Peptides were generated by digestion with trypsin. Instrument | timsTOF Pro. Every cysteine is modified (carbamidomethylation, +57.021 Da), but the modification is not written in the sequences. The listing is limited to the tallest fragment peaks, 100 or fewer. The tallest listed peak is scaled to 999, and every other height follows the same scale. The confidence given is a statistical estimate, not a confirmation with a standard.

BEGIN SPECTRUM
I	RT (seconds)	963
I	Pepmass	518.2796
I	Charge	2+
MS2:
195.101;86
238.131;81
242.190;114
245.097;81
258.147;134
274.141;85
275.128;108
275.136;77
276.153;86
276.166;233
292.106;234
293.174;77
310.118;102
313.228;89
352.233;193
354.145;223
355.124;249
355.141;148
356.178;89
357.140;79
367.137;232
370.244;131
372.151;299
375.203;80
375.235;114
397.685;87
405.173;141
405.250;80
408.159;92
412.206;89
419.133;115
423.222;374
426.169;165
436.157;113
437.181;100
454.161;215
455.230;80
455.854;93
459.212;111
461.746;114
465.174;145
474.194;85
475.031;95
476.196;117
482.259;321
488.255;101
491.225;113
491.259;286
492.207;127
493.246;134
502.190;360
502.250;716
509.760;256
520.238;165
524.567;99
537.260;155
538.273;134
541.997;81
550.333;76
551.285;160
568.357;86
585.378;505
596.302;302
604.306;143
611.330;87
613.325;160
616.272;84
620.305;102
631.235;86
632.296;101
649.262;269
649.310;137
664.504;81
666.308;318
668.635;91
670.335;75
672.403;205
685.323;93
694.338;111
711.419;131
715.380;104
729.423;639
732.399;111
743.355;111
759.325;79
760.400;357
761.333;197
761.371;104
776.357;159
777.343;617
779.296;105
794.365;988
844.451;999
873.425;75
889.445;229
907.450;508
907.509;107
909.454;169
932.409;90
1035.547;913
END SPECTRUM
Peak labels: 242.190 [b2]; 258.147 [y2-18]; 276.153 [y2]; 352.233 [b3-18]; 370.244 [b3]; 372.151 [internal QEN]; 397.685 [y6(2+)]; 423.222 [y3]; 482.259 [b4-17]; 509.760 [precursor-17(2+)]; 520.238 [y4-17]; 537.260 [y4]; 596.302 [b5-17]; 613.325 [b5]; 666.308 [y5]; 732.399 [a6]; 760.400 [b6]; 776.357 [y6-18]; 777.343 [y6-17]; 794.365 [y6]; 889.445 [b7]; 907.450 [y7]; 1035.547 [precursor]
Leading candidate: KIQENFEK
How sure: very high, 99%
Chemical formula: C46H74N12O15; Theoretical neutral mass: 1034.5397 Da; Precursor error: +4.8 ppm; Explained intensity: 37%; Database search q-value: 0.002; Observed mass: 1034.545 Da